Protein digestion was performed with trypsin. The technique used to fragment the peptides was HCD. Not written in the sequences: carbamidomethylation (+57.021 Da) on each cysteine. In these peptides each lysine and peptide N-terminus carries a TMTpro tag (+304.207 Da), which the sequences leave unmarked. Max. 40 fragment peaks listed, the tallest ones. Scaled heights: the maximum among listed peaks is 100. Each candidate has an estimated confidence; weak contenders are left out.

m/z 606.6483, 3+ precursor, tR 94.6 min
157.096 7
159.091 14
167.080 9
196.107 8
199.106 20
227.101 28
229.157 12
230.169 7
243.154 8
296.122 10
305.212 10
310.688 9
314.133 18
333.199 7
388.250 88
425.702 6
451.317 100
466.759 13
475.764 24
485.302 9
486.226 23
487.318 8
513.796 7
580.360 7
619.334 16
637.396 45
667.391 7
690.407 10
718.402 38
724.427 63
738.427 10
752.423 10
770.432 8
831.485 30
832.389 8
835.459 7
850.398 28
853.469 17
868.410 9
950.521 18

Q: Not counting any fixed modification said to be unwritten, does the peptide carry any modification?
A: Yes. Mods: phosphorylation on T1.

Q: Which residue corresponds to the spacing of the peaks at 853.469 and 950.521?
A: They sit 97.052 apart, and that matches proline (P) (residue mass 97.053).

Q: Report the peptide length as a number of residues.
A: Its length is 10 residues.

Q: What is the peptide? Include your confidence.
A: T(ph)PPTSPESWK
Estimated probability: 99%

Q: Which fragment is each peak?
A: y1 (451.317) | y3 (724.427) | y2 (637.396) | b5-H2O (850.398) | internal PE (227.101) | y5^2+ (475.764) | b1 (486.226) | internal PT (199.106) | y5 (950.521) | internal SPE (314.133) | y4 (853.469) | W immonium (159.091) | y5-H2O^2+ (466.759) | internal SPE-H2O (296.122) | tag ion (305.212) | b2-H3PO4 (485.302) | b5 (868.410) | y2-NH3^2+ (310.688) | b5-H3PO4 (770.432) | y4-H2O (835.459)